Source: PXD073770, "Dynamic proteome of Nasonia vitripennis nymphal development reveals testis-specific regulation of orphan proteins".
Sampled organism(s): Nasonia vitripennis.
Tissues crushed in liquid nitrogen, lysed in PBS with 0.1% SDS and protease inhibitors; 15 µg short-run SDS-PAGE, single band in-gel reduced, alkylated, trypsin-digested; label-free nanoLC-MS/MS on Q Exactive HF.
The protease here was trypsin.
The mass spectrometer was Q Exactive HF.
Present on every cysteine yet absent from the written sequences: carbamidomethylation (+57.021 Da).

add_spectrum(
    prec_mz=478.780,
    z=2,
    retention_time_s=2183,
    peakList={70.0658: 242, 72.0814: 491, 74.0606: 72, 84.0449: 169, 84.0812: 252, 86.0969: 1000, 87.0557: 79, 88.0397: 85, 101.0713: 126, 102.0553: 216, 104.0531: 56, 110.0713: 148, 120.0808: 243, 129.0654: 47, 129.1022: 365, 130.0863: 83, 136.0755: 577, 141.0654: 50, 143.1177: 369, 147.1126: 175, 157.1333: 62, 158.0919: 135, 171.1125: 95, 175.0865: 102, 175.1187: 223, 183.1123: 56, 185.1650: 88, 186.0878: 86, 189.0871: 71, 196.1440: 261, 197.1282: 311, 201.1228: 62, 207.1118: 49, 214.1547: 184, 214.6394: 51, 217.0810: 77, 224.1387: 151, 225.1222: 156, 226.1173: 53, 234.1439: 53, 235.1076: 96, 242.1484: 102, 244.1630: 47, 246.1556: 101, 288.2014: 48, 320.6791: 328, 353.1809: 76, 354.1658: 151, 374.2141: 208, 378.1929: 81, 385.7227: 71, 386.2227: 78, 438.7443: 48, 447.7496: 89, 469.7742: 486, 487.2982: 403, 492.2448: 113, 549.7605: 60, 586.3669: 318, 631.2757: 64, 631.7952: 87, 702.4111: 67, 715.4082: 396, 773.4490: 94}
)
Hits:
- QLEVIQAR (0.99)
Chemical formula: C41H73N13O13
Calculated monoisotopic mass: 955.5451 Da
Intensity explained: 47%
Backbone bonds with an ion: 6 of 7
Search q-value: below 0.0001
From protein: RNA helicase (100124197, A0A7M7GC64)
Residues: 1024-1031
Species: Nasonia vitripennis
Identified fragments:
m/z 72.0814: immonium V
m/z 84.0449: immonium E-H2O
m/z 86.0969: immonium L/I
m/z 101.0713: a1
m/z 102.0553: immonium E
m/z 158.0919: y1-NH3
m/z 175.1187: y1
m/z 214.1547: a2
m/z 224.1387: b2-H2O
m/z 225.1222: b2-NH3
m/z 242.1484: b2
m/z 246.1556: y2
m/z 353.1809: b3-H2O
m/z 354.1658: b3-NH3
m/z 374.2141: y3
m/z 469.7742: p-H2O(2+)
m/z 487.2982: y4
m/z 586.3669: y5
m/z 715.4082: y6